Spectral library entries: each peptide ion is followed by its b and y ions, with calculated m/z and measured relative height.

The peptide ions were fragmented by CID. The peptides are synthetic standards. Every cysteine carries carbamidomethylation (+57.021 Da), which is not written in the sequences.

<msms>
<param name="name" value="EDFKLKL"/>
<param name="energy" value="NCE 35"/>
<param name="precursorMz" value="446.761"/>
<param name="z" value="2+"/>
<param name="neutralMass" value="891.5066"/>
<masses>132.102 245.077 260.197 324.726 373.281 381.213 382.239 392.145 501.376 520.240 633.324 648.444 761.419 763.471</masses>
<heights>12 15 23 100 33 47 19 2 16 4 11 43 46 3</heights>
<assignment>"y(1)" "b(2)" "y(2)" "y(5)++" "y(3)" "b(6)++" "y(6)++" "b(3)" "y(4)" "b(4)" "b(5)" "y(5)" "b(6)" "y(6)"</assignment>
</msms>

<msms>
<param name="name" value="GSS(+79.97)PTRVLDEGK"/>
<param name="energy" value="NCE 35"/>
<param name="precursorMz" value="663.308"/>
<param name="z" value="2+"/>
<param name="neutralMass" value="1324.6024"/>
<masses>204.134 312.059 333.177 448.204 459.256 507.783 561.288 590.256 591.282 634.798 765.329 816.457 878.413 993.440 1014.558 1122.483 1179.504</masses>
<heights>6 2 37 10 1 100 8 3 13 4 4 4 9 34 18 10 2</heights>
<assignment>"y(2)" "b(3)" "y(3)" "y(4)" "y(8)++" "y(9)++" "y(5)" "b(11)++" "y(10)++" "y(11)++" "b(7)" "y(7)" "b(8)" "b(9)" "y(9)" "b(10)" "b(11)"</assignment>
</msms>

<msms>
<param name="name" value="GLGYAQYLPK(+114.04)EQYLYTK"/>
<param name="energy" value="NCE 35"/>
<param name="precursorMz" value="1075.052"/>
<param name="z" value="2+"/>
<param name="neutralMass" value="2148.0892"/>
<masses>411.224 462.235 524.308 590.293 642.335 687.371 698.877 753.357 815.430 844.438 866.441 879.957 944.472 961.488 963.493 989.999 1001.999 1186.610 1205.631 1283.663 1334.674 1396.747 1462.733 1559.810 1625.796 1687.869 1738.880 1758.906 1901.943</masses>
<heights>4 2 2 2 5 3 2 8 4 2 20 4 6 2 1 7 1 2 3 100 2 29 2 12 2 4 4 2 2</heights>
<assignment>"y(3)" "b(5)" "y(4)" "b(6)" "y(9)++" "y(5)" "y(10)++" "b(7)" "y(6)" "y(12)++" "b(8)" "y(13)++" "y(7)" "y(14)++" "b(9)" "y(15)++" "b(16)++" "y(8)" "b(10)" "y(9)" "b(11)" "y(10)" "b(12)" "y(11)" "b(13)" "y(12)" "b(14)" "y(13)" "b(15)"</assignment>
</msms>

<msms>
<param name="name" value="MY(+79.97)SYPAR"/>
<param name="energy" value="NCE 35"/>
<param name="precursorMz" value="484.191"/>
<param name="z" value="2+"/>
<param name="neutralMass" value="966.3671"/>
<masses>175.119 246.156 343.209 375.077 418.671 462.109 506.272 593.304 625.173 793.263 836.334</masses>
<heights>11 4 73 49 2 20 19 100 16 3 42</heights>
<assignment>"y(1)" "y(2)" "y(3)" "b(2)" "y(6)++" "b(3)" "y(4)" "y(5)" "b(4)" "b(6)" "y(6)"</assignment>
</msms>

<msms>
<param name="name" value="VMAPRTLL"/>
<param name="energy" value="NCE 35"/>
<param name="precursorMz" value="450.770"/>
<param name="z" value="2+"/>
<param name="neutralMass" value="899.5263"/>
<masses>231.116 302.153 335.716 385.223 401.236 599.388 670.425 769.439 801.465</masses>
<heights>43 21 9 12 5 49 100 7 4</heights>
<assignment>"b(2)" "b(3)" "y(6)++" "b(7)++" "y(7)++" "y(5)" "y(6)" "b(7)" "y(7)"</assignment>
</msms>

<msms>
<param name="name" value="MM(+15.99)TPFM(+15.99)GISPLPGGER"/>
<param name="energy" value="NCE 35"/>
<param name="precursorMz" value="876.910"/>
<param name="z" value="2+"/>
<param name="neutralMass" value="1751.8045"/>
<masses>279.083 361.183 380.131 418.204 515.257 565.287 624.252 628.341 638.821 687.348 725.394 737.872 771.287 811.389 812.426 828.309 925.510 941.393 982.532 1028.425 1129.567 1238.562 1276.635 1335.615 1373.688 1474.736 1578.700</masses>
<heights>6 1 10 3 100 1 2 2 1 24 59 22 4 3 93 2 9 29 24 17 11 49 3 1 46 11 3</heights>
<assignment>"b(2)" "y(3)" "b(3)" "y(4)" "y(5)" "y(11)++" "b(5)" "y(6)" "y(12)++" "y(13)++" "y(7)" "y(14)++" "b(6)" "y(15)++" "y(8)" "b(7)" "y(9)" "b(8)" "y(10)" "b(9)" "y(11)" "b(11)" "y(12)" "b(12)" "y(13)" "y(14)" "b(15)"</assignment>
</msms>

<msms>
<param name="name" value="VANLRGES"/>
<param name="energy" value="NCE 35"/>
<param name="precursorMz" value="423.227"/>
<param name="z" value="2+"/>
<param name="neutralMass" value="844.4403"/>
<masses>171.113 285.156 292.114 338.175 370.706 373.693 398.240 448.215 554.341 561.299 611.362 675.342 740.405 746.379</masses>
<heights>30 9 3 13 42 5 6 15 13 18 2 100 24 16</heights>
<assignment>"b(2)" "b(3)" "y(3)" "y(6)++" "b(7)++" "y(7)++" "b(4)" "y(4)" "b(5)" "y(5)" "b(6)" "y(6)" "b(7)" "y(7)"</assignment>
</msms>

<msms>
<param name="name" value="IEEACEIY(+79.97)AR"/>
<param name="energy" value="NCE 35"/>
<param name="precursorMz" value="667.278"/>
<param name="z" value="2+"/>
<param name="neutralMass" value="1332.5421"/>
<masses>243.134 246.156 372.177 443.214 446.175 481.694 489.186 546.215 602.270 603.244 610.736 731.312 732.287 845.371 891.343 962.380 1088.401 1091.423 1159.438 1220.465</masses>
<heights>29 9 19 20 13 3 100 24 54 34 17 23 24 34 58 64 11 46 5 3</heights>
<assignment>"b(2)" "y(2)" "b(3)" "b(4)" "y(6)++" "y(7)++" "y(3)" "y(8)++" "y(4)" "b(5)" "y(9)++" "y(5)" "b(6)" "b(7)" "y(6)" "y(7)" "b(8)" "y(8)" "b(9)" "y(9)"</assignment>
</msms>

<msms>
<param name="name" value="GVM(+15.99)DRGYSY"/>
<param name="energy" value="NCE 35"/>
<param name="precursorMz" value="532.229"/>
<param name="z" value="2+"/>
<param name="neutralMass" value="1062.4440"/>
<masses>157.097 182.081 269.113 304.133 398.176 419.159 432.177 441.692 454.184 489.198 503.719 575.261 632.282 645.299 760.326 795.345 882.377 907.361</masses>
<heights>2 28 56 6 3 10 4 25 100 5 3 9 4 3 31 82 49 37</heights>
<assignment>"b(2)" "y(1)" "y(2)" "b(3)" "b(7)++" "b(4)" "y(3)" "b(8)++" "y(7)++" "y(4)" "y(8)++" "b(5)" "b(6)" "y(5)" "y(6)" "b(7)" "b(8)" "y(7)"</assignment>
</msms>

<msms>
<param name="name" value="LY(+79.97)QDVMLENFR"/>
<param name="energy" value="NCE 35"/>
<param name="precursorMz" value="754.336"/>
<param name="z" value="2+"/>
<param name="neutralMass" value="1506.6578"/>
<masses>322.187 357.121 436.230 454.737 485.180 512.250 565.273 576.279 600.207 678.357 697.794 699.275 809.397 830.315 908.466 943.399 1023.493 1072.442 1151.551 1186.485 1333.553 1394.581</masses>
<heights>5 21 20 2 16 1 41 3 18 54 8 45 100 27 15 22 22 14 28 6 5 1</heights>
<assignment>"y(2)" "b(2)" "y(3)" "y(7)++" "b(3)" "y(8)++" "y(4)" "y(9)++" "b(4)" "y(5)" "y(10)++" "b(5)" "y(6)" "b(6)" "y(7)" "b(7)" "y(8)" "b(8)" "y(9)" "b(9)" "b(10)" "y(10)"</assignment>
</msms>

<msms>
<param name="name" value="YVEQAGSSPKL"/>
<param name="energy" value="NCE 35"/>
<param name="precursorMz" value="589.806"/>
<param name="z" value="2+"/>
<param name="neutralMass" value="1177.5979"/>
<masses>260.197 263.139 294.671 330.190 357.250 392.182 444.282 458.740 508.275 520.240 524.259 531.314 648.299 659.372 735.331 787.431 822.363 916.473 919.416 1015.542 1047.510</masses>
<heights>7 35 2 3 41 7 32 5 4 13 15 11 7 21 12 34 11 100 5 2 3</heights>
<assignment>"y(2)" "b(2)" "y(6)++" "y(7)++" "y(3)" "b(3)" "y(4)" "y(9)++" "y(10)++" "b(4)" "b(10)++" "y(5)" "b(6)" "y(7)" "b(7)" "y(8)" "b(8)" "y(9)" "b(9)" "y(10)" "b(10)"</assignment>
</msms>

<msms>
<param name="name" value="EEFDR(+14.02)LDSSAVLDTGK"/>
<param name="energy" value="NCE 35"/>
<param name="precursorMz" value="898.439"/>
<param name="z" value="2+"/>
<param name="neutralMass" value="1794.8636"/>
<masses>305.182 395.719 406.161 420.209 439.235 503.727 521.188 533.293 553.290 582.762 632.361 638.349 688.838 691.305 695.862 703.398 746.352 769.396 790.430 796.876 804.389 825.386 833.918 877.463 919.416 992.490 1006.448 1093.480 1105.573 1164.517 1263.585 1275.690 1376.669 1491.696 1592.744 1649.765</masses>
<heights>45 22 2 31 2 2 1 32 3 12 21 77 3 80 5 10 3 63 11 7 11 9 90 72 69 15 12 8 13 38 78 5 59 100 18 11</heights>
<assignment>"y(3)" "y(8)++" "b(3)" "y(4)" "y(9)++" "b(8)++" "b(4)" "y(5)" "y(11)++" "b(10)++" "y(6)" "y(12)++" "b(12)++" "b(5)" "y(13)++" "y(7)" "b(13)++" "y(14)++" "y(8)" "b(14)++" "b(6)" "b(15)++" "y(15)++" "y(9)" "b(7)" "y(10)" "b(8)" "b(9)" "y(11)" "b(10)" "b(11)" "y(12)" "b(12)" "b(13)" "b(14)" "b(15)"</assignment>
</msms>

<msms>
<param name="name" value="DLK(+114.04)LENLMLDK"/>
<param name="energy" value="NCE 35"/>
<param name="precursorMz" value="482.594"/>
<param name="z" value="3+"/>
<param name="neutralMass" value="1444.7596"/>
<masses>147.113 229.118 236.132 253.636 262.140 292.674 310.178 357.195 367.199 375.224 414.217 431.721 470.759 471.256 488.263 506.264 536.279 584.340 592.821 609.332 619.348 650.334 665.874 713.383 733.391 827.426 862.434 940.510</masses>
<heights>1 16 1 4 7 3 4 10 6 26 8 8 23 36 1 43 9 12 9 100 10 3 15 7 18 5 2 3</heights>
<assignment>"y(1)" "b(2)" "b(3)++" "y(4)++" "y(2)" "b(4)++" "y(5)++" "b(5)++" "y(6)++" "y(3)" "b(6)++" "y(7)++" "b(7)++" "b(3)" "y(8)++" "y(4)" "b(8)++" "b(4)" "b(9)++" "y(9)++" "y(5)" "b(10)++" "y(10)++" "b(5)" "y(6)" "b(6)" "y(7)" "b(7)"</assignment>
</msms>